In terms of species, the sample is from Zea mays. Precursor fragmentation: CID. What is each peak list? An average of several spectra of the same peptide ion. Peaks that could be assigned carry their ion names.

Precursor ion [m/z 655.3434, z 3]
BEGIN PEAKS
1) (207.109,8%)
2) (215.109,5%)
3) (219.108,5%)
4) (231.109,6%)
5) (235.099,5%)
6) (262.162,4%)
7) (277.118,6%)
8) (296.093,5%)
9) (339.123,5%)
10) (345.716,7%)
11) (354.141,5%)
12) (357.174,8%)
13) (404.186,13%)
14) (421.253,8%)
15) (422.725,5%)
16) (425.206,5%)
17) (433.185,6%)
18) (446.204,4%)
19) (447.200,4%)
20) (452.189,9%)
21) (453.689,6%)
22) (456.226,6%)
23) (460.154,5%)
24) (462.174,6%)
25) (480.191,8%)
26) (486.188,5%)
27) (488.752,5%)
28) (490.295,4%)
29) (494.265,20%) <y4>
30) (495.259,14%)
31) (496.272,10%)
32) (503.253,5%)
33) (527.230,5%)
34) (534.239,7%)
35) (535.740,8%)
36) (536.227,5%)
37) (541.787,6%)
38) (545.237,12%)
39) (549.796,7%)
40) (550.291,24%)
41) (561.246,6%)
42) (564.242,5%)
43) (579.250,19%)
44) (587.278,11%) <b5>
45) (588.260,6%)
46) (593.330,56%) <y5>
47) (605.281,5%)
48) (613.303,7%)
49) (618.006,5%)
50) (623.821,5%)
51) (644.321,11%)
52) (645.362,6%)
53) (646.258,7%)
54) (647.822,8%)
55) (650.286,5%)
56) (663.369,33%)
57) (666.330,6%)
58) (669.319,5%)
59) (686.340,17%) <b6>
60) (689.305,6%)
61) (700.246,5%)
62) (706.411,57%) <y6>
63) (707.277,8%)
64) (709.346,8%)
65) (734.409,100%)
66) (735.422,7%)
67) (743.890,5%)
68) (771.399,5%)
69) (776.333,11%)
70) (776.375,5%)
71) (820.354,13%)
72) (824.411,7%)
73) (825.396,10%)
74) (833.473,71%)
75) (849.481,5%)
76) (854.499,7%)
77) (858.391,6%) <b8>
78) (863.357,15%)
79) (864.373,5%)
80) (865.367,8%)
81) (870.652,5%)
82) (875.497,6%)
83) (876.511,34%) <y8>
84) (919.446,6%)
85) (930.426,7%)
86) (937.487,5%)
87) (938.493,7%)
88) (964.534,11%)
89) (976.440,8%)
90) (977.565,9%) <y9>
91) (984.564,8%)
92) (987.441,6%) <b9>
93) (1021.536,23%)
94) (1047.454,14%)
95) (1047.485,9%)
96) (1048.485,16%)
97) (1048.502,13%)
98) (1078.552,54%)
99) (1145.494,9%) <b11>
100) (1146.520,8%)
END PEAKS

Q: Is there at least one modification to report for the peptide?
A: Yes. Reportable: carbamidomethylation on C4.

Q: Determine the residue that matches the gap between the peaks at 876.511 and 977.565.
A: The separation is 101.054, consistent with threonine (T) at residue mass 101.048.

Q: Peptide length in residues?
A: 18 residues in total.

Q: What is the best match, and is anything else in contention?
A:
#1 IAEC[Carbamidomethyl]LVGDETGIIVFTAR, probability 0.99

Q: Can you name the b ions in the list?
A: b5, b6, b8, b9 and b11.

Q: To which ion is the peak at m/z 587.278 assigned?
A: Ion: b5. m/z: 587.278. Corresponds to the first 5 residues (IAECL), charge 1+.